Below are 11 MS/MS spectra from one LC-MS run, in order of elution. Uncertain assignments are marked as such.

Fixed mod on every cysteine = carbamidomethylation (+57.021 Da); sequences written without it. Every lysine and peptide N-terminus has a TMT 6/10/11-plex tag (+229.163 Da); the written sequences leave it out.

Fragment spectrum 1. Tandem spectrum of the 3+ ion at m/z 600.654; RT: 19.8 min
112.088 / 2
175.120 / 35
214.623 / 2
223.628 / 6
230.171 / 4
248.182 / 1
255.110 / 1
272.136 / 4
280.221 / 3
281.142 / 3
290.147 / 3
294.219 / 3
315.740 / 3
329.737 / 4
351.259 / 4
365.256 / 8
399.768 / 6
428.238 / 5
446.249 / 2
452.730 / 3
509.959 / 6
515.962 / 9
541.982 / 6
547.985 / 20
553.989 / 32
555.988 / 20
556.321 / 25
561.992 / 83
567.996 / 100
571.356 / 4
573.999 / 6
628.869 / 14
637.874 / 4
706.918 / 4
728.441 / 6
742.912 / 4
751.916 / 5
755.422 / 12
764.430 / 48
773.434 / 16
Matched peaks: R-NH3 immonium at 112.088, y1 at 175.120, y3-H2O^2 at 214.623, y3^2 at 223.628, intact tag at 230.171, y2-H2O at 272.136, y4^2 at 281.142, y2 at 290.147, b1^2 at 294.219, b2^2 at 329.737, b3^2 at 365.256, b4-H3PO4^2 at 399.768, y3-H2O at 428.238, y3 at 446.249, y7^2 at 452.730, prec-H3PO4^3 at 567.996, b7-H3PO4^2 at 571.356, b8-H3PO4^2 at 628.869, b9-H3PO4^2 at 706.918, b10-H3PO4^2 at 764.430
Interpretation: KAAS[Phospho]LTEDRDR (secure)
Bond coverage: 8 of 10
Protein: Eukaryotic translation initiation factor 4 gamma 1 (EIF4G1, Q04637)

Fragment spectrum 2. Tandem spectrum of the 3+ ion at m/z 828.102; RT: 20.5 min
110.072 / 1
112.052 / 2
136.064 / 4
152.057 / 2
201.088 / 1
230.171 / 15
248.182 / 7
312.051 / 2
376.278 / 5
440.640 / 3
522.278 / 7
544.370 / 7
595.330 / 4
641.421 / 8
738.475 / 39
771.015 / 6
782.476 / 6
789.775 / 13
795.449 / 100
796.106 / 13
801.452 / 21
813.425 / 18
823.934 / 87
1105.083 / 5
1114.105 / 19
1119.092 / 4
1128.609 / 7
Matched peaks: intact tag at 230.171, y1 at 376.278, b2 at 522.278, y3 at 544.370, y4 at 641.421, y5 at 738.475, y10-H3PO4^2 at 782.476, prec-H3PO4^3 at 795.449, b10-H3PO4^2 at 823.934
Interpretation: YEPSDKDRQS[Phospho]PPPAK (secure)
Bond coverage: 5 of 14
Protein: Zinc finger CCCH domain-containing protein 18 (ZC3H18, Q86VM9)

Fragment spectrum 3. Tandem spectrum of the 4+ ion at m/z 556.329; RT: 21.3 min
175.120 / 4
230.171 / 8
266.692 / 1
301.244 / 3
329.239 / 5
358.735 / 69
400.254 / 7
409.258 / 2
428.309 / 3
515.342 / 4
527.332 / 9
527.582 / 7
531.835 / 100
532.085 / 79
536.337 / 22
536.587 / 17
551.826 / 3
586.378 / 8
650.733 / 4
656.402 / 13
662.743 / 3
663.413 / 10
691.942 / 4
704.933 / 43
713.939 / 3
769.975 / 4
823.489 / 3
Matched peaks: y1 at 175.120, intact tag at 230.171, y2^2 at 266.692, a1 at 301.244, b1 at 329.239, y4^2 at 358.735, y5-H3PO4^2 at 400.254, b2 at 428.309, b3 at 515.342, prec-H3PO4^4 at 531.835, prec-H3PO4^4 isotope at 532.085, prec-H2O^4 at 551.826, b4 at 586.378, b9^2 at 663.413, b10-H3PO4^2 at 704.933, y10-H3PO4^2 at 769.975
Interpretation: VVSAPVGKET[Phospho]PSKR (probable) / VVSAPVGKETPS[Phospho]KR (outside chance)
Bond coverage: 8 of 13
Protein: Origin recognition complex subunit 2 (ORC2, Q13416)

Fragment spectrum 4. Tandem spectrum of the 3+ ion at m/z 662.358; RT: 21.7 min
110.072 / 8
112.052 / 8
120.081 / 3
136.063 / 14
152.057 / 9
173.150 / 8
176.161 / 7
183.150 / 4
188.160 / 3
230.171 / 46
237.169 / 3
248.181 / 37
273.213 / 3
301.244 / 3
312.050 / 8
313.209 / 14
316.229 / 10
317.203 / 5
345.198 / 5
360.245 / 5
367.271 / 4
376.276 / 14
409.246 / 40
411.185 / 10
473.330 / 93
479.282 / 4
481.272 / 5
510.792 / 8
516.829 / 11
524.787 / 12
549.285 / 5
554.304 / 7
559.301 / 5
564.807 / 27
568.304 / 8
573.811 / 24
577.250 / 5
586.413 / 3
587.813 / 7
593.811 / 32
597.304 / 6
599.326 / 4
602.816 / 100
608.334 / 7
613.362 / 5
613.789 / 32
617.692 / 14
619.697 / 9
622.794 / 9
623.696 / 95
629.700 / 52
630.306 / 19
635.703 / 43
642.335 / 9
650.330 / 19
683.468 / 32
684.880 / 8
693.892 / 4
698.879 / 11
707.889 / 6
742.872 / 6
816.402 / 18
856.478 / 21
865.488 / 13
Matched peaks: intact tag at 230.171, y2^2 at 237.169, a1 at 317.203, b1 at 345.198, y1 at 376.276, b3^2 at 409.246, y2 at 473.330, b5^2 at 481.272, b6^2 at 524.787, b7-H2O^2 at 559.301, b7^2 at 568.304, y3 at 586.413, b8-H3PO4^2 at 602.816, prec-H3PO4^3 at 629.700, y4 at 683.468, b10-H3PO4^2 at 707.889
Interpretation: DKDSGSSS[Phospho]PLPK (favoured) / DKDSGSS[Phospho]SPLPK (outside chance)
Protein: Glucocorticoid-induced transcript 1 protein (GLCCI1, Q86VQ1)

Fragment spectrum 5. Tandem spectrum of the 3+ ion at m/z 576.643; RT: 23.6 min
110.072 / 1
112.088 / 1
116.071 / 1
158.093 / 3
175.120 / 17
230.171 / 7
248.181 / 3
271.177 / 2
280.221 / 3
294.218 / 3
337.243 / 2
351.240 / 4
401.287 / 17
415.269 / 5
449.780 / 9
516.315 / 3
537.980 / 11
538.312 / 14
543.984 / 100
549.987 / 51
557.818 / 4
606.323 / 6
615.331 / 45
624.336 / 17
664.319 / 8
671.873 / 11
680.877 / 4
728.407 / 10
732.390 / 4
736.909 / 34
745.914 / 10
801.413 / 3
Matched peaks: R-NH3 immonium at 112.088, y1-NH3 at 158.093, y1 at 175.120, intact tag at 230.171, y2-NH3 at 271.177, b1^2 at 294.218, b2^2 at 351.240, y3 at 401.287, b3^2 at 415.269, b4-H3PO4^2 at 449.780, y4 at 516.315, prec-H3PO4^3 at 543.984, b6-H3PO4^2 at 557.818, b7-H3PO4^2 at 615.331, b7^2 at 664.319, b8-H3PO4^2 at 671.873, y6 at 732.390, y7-H3PO4 at 801.413
Interpretation: KNQS[Phospho]SEDILR (secure)
Bond coverage: 7 of 9
Protein: Apoptosis-stimulating of p53 protein 2 (TP53BP2, Q13625)

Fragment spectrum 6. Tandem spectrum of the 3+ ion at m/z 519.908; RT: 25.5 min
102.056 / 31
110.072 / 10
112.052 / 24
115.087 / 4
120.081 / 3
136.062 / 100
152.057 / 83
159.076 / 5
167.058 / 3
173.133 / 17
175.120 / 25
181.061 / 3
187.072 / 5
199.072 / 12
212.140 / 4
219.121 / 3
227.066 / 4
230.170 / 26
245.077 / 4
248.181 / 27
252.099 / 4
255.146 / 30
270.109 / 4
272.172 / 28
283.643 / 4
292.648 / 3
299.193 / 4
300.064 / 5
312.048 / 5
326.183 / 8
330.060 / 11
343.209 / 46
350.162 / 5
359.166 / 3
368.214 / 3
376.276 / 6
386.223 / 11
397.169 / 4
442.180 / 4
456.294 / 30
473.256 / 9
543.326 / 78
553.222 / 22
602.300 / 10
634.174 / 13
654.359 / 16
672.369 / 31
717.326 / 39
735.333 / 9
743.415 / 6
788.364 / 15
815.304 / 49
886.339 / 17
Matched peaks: E immonium at 102.056, int. DA-CO at 159.076, y1 at 175.120, int. DA at 187.072, int. ED-H2O at 227.066, intact tag at 230.170, int. ED at 245.077, y2-NH3 at 255.146, y2 at 272.172, y3-NH3 at 326.183, y3 at 343.209, b2-H3PO4 at 386.223, b1 at 397.169, y4 at 456.294, b3-H3PO4 at 473.256, y5 at 543.326, b3-H2O at 553.222, b4-H3PO4 at 602.300, y6-H2O at 654.359, y6 at 672.369, b5-H3PO4 at 717.326, b6-H3PO4 at 788.364, b5 at 815.304, b6 at 886.339
Interpretation: S[Phospho]SSEDAESLAPR (probable)
Bond coverage: 8 of 11
Protein: La-related protein 7 (LARP7, Q4G0J3)

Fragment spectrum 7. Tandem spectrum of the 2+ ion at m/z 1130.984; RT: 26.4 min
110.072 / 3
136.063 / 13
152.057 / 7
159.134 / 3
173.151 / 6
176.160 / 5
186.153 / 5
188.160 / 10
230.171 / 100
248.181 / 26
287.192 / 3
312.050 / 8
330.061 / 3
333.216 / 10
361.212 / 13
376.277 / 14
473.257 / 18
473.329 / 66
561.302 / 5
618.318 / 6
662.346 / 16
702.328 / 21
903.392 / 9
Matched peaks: intact tag at 230.171, b1 at 287.192, y1 at 376.277, b3 at 473.257, y2 at 473.329, b5 at 702.328
Interpretation: GADNDGSGSES[Phospho]GYTT[Phospho]PK (outside chance) / GADNDGSGS[Phospho]ESGYTT[Phospho]PK (outside chance) / GADNDGS[Phospho]GSESGYTT[Phospho]PK (outside chance) / GADNDGSGSESGYT[Phospho]T[Phospho]PK (outside chance)

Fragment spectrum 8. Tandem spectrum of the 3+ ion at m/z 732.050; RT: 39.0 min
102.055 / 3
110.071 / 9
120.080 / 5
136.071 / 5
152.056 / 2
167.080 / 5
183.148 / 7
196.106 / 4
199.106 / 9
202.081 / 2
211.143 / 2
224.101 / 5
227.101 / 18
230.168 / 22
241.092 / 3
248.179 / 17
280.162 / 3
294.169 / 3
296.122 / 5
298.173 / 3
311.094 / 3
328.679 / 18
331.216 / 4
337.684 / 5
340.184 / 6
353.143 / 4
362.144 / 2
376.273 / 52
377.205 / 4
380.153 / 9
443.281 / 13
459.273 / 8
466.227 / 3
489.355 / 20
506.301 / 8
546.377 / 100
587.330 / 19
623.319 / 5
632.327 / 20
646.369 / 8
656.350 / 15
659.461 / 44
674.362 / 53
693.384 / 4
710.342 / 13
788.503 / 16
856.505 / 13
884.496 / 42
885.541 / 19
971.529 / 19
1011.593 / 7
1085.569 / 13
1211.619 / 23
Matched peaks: E immonium at 102.055, int. PI-CO at 183.148, int. PE-CO at 199.106, int. SN at 202.081, int. PI at 211.143, int. PE at 227.101, intact tag at 230.168, int. SPI-H2O at 280.162, int. SPI at 298.173, b1 at 331.216, int. PEL at 340.184, y1 at 376.273, y6^2 at 443.281, b2 at 459.273, y2 at 489.355, y8-H3PO4^2 at 506.301, y3 at 546.377, b3 at 587.330, a4 at 646.369, b4-H2O at 656.350, y4 at 659.461, b4 at 674.362, y5 at 788.503, a6 at 856.505, b6 at 884.496, b7 at 971.529, y8-H3PO4 at 1011.593, b8 at 1085.569, b10-H3PO4 at 1211.619
Interpretation: TQQSPISNGS[Phospho]PELGIK (secure)
Bond coverage: 13 of 15
Protein: ETS-related transcription factor Elf-2 (ELF2, Q15723)

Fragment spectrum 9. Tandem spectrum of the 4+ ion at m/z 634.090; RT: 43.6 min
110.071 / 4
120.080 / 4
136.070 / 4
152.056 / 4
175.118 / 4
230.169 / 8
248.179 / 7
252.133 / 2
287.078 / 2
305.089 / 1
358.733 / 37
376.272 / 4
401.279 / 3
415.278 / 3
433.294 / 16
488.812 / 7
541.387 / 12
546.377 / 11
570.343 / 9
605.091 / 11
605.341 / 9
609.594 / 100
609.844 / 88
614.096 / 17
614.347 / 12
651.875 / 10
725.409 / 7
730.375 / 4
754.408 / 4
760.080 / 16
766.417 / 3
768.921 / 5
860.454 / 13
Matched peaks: F immonium at 120.080, y1 at 175.118, intact tag at 230.169, b2^2 at 358.733, b3^2 at 415.278, b4^2 at 488.812, b5^2 at 570.343, prec-H3PO4^4 at 609.594, prec-H3PO4^4 isotope at 609.844, b6^2 at 651.875, b7^2 at 725.409, y10-H3PO4^2 at 730.375, b8^2 at 768.921, b10-H3PO4^2 at 860.454
Interpretation: EKIFYYFSNS[Phospho]PSKR (probable) / EKIFYYFS[Phospho]NSPSKR (outside chance)
Bond coverage: 8 of 13
Protein: Retinoblastoma-like protein 2 (RBL2, Q08999)

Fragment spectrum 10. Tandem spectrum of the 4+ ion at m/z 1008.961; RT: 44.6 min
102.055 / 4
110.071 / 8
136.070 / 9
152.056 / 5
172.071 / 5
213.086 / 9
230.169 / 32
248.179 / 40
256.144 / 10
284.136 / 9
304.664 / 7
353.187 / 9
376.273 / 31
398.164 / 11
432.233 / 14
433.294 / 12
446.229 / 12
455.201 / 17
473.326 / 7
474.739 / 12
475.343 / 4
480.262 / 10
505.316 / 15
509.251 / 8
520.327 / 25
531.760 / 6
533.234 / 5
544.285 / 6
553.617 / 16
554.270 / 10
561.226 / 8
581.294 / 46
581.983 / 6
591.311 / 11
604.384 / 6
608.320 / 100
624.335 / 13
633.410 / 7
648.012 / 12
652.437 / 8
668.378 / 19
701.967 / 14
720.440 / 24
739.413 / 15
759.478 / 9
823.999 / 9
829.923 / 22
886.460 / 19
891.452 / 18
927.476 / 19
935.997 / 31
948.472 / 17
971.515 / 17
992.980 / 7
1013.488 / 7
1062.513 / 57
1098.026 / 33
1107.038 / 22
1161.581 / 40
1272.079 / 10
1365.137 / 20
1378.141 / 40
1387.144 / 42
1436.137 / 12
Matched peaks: E immonium at 102.055, intact tag at 230.169, y1 at 376.273, int. PDAN at 398.164, int. PWGN at 455.201, b2 at 480.262, y2 at 505.316, int. PWGNV at 554.270, int. PDANY at 561.226, b3 at 608.320, y3 at 668.378, y4 at 739.413, b5 at 891.452, b6 at 948.472, b7 at 1062.513, b8 at 1161.581
Interpretation: SYQPWGNVPDANYTSDEEEEKQS[Phospho]TAYEK (uncertain) / SYQPWGNVPDANYTSDEEEEKQST[Phospho]AYEK (outside chance) / SYQPWGNVPDANYTS[Phospho]DEEEEKQSTAYEK (outside chance) / SYQPWGNVPDANYT[Phospho]SDEEEEKQSTAYEK (outside chance)

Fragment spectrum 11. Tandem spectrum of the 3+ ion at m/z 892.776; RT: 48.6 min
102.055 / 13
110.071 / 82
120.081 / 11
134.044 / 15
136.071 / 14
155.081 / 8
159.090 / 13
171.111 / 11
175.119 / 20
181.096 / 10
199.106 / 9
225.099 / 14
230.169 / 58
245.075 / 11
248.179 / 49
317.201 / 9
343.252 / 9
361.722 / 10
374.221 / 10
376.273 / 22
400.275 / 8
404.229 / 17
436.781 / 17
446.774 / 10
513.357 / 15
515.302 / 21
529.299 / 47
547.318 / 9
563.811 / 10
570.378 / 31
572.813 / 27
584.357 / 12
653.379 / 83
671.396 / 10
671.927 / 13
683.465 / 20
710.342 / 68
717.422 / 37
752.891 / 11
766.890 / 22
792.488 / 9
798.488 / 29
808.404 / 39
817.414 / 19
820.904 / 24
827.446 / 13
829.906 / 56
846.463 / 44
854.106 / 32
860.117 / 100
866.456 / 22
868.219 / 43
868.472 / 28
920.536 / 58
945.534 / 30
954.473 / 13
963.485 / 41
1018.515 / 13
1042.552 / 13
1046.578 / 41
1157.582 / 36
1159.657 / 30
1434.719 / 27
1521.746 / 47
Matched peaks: E immonium at 102.055, H immonium at 110.071, int. GP at 155.081, int. GI at 171.111, y1 at 175.119, int. HS at 225.099, intact tag at 230.169, b1 at 317.201, b2 at 374.221, y5 at 547.318, b10-H3PO4^2 at 572.813, b4 at 584.357, b5-H3PO4 at 653.379, b12-H3PO4^2 at 710.342, y7 at 717.422, b13-H3PO4^2 at 766.890, b14-H3PO4^2 at 817.414, y15-H2O^2 at 820.904, y15^2 at 829.906, y8 at 846.463, prec-H3PO4^3 at 860.117, b8-H3PO4 at 920.536, y9 at 945.534, y18-H2O^2 at 954.473, y18^2 at 963.485, b8 at 1018.515, y10 at 1046.578, y11 at 1159.657, y13 at 1434.719, y14 at 1521.746
Interpretation: SGPIS[Phospho]PGIHSCDLTVEGLATVTR (secure)
Bond coverage: 14 of 22
Protein: tRNA-specific adenosine deaminase 1 (ADAT1, Q9BUB4)

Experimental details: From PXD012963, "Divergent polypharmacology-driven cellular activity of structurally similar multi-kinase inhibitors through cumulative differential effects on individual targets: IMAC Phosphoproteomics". Derived from Homo sapiens. H1155 cells treated 3 h with 1 µM drug or DMSO; TMT 6-plex labelling, basic pH reversed-phase fractionation into 12 fractions, IMAC phosphopeptide enrichment; nano C18 LC, 120 min gradient, Q Exactive Plus data-dependent MS/MS. Sample conditions: strain: NCI-H1155; material: cells; health: lung cancer cell line; dose: 1 µM; time: 3 h; extract: IMAC phosphopeptide enrichment; tmt channels: DMSO vehicle, foretinib, cabozantinib (duplicates each). The peptides result from digestion with trypsin.